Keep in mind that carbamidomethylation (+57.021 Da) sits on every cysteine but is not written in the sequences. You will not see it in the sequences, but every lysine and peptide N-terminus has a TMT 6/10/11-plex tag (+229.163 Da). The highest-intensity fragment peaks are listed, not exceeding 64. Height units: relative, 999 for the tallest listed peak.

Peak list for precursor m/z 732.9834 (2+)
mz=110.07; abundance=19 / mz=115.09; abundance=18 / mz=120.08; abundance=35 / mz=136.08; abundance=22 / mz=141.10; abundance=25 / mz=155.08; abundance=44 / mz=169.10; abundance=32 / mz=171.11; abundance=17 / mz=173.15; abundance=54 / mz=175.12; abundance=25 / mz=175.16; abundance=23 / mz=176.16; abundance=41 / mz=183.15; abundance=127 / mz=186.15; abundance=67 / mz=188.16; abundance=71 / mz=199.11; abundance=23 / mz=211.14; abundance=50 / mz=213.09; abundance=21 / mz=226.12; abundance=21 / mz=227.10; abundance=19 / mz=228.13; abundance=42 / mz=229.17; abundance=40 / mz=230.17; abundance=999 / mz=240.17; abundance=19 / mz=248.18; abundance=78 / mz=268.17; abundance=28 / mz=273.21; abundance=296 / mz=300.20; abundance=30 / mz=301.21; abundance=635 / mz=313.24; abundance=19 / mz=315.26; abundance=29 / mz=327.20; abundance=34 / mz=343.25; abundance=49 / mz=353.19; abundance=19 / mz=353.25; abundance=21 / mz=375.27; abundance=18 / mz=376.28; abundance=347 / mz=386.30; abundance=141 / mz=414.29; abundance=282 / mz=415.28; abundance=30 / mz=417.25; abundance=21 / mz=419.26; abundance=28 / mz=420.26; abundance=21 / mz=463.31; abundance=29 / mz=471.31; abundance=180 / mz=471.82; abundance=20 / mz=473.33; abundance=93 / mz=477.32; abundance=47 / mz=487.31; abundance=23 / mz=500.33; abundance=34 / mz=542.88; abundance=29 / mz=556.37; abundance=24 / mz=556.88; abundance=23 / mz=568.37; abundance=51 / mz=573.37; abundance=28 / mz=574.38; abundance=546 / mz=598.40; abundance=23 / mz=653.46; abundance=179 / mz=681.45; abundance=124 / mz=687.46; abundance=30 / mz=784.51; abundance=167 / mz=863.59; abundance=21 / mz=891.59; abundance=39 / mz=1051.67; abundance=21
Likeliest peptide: AIGPIPLPTK
Assignment confidence: 99%
Mods: only the fixed ones
Molecular formula: C64[13C]8H123N13[15N]2O16
Explained intensity: 77%
Cleavages seen: 9 of 9
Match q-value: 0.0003
Source protein: Small ribosomal subunit protein uS10c (rps10, Q4G341)
Position in protein: 36-45
Species: Emiliania huxleyi
Neutral mass: 1463.952 Da
Order not fixed by the main ion series: none
Fragment ions:
m/z 230.17: cleaved tag
m/z 301.21: b1
m/z 574.38: y3
m/z 376.28: y1
m/z 273.21: a1
m/z 414.29: b2
m/z 471.31: b3
m/z 653.46: a5
m/z 784.51: y5
m/z 386.30: a2
m/z 183.15: internal PI-28
m/z 681.45: b5
m/z 568.37: b4
m/z 211.14: internal PI
m/z 477.32: y2
m/z 155.08: internal GP
m/z 891.59: b7
m/z 687.46: y4
m/z 268.17: internal IGP
m/z 556.37: y3-18
m/z 199.11: internal PT
m/z 863.59: a7
m/z 1051.67: y8
m/z 171.11: internal IG

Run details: Species: Emiliania huxleyi. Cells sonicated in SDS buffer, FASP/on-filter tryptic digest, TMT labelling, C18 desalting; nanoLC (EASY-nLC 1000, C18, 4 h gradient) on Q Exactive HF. The protein sample was treated with trypsin for digestion. MS instrument: Q Exactive HF | fragmentation: HCD.